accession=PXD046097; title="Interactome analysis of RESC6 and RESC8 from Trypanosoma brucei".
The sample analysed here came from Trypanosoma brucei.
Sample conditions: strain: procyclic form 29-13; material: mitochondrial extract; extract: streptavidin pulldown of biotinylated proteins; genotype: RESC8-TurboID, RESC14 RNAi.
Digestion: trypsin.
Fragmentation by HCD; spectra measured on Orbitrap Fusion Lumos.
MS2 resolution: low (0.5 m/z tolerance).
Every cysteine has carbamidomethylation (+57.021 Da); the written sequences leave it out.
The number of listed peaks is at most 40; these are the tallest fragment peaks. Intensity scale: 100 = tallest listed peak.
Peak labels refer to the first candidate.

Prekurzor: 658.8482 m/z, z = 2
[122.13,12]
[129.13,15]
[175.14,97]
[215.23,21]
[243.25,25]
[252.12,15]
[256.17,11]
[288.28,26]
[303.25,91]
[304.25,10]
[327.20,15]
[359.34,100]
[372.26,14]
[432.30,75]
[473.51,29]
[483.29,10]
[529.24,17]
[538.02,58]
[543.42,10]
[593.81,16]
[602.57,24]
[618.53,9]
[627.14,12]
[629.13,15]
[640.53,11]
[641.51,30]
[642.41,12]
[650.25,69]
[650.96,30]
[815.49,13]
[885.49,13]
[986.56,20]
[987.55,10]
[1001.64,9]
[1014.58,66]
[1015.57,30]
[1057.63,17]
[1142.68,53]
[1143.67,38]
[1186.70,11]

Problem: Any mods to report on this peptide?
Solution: The answer is no.

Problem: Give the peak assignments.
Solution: 175.14 = y1, 215.23 = a2, 243.25 = b2, 303.25 = y2, 359.34 = y5(2+), 372.26 = b3, 432.30 = y3, 473.51 = y7(2+), 538.02 = y8(2+), 543.42 = y4-H2O, 602.57 = y9(2+), 650.25 = prec-H2O(2+), 815.49 = y6-NH3, 885.49 = b7, 986.56 = a8, 1014.58 = b8, 1015.57 = b8+i, 1057.63 = y8-NH3, 1142.68 = b9, 1143.67 = b9+i, 1186.70 = y9-NH3

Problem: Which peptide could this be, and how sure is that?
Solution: IEEIDREEKR
Certainty: almost certain
Lower-ranked matches: none close